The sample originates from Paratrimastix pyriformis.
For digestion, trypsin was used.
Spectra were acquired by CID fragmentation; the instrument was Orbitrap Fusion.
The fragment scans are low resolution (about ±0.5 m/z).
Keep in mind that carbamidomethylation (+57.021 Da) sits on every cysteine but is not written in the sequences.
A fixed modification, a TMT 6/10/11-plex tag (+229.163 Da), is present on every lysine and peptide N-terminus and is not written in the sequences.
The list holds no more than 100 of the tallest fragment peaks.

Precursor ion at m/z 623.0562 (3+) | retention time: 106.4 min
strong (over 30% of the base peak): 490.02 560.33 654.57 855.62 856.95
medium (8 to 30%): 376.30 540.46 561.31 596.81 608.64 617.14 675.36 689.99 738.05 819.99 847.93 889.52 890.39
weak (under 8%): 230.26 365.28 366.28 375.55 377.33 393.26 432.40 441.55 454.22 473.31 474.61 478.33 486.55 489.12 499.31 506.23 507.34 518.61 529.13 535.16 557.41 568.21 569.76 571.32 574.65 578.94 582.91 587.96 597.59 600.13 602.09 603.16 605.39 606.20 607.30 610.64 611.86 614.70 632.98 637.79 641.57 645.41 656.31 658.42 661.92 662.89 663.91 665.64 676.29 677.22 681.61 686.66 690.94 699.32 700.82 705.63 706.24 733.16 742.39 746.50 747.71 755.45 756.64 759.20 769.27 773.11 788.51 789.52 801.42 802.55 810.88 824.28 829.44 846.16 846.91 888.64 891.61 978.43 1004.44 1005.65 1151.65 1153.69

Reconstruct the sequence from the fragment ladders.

With a charge of 3+, the precursor at m/z 623.0562 amounts to 1866.147 Da as a neutral molecule.

y ladder, starting at 19.018 for water plus a proton, read from the C-terminus:
y1 376.30: +357.28 = K(+229.16)
y3 560.33: +184.03 = a gap (could be A + L/I, or P + S, in either order)
y4 675.36: +115.03 = D
y5 788.51: +113.15 = L/I
y6 889.52: +101.01 = T
End of the y ladder to MH+: 977.63 = a gap, left open

b series, N-terminal end first, starting from the mass of a proton (1.007):
b1 393.26: +392.25 = Y with the terminal +229.16
b2 506.23: +112.97 = L/I

Joining the ladders at b 506.23 and y 889.52: 472.41 = a gap (could be D + K(+229.16), in either order)

The steps fix YL[472.41 Da]TLD[184.03 Da]K, where a mass stands for residues that they leave open. Read L as L or I.

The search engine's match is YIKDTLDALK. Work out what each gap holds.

- K[+229.1629]D: calculated 472.285, observed 472.41
- AL: calculated 184.121, observed 184.03
Total: 1866.143 Da calculated, 1866.147 Da from the precursor.

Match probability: 99%
What each peak is: 376.30 = y1; 377.33 = y1 isotope; 393.26 = b1; 432.40 = b3 2+; 490.02 = b4 2+; 506.23 = b2; 540.46 = b5 2+; 560.33 = y3; 561.31 = y3 isotope; 596.81 = b6 2+; 617.14 = precursor-H2O 3+; 654.57 = b7 2+; 658.42 = y4-NH3; 675.36 = y4; 676.29 = y4 isotope; 689.99 = b8 2+; 746.50 = b9 2+; 788.51 = y5; 789.52 = y5 isotope; 889.52 = y6; 890.39 = y6 isotope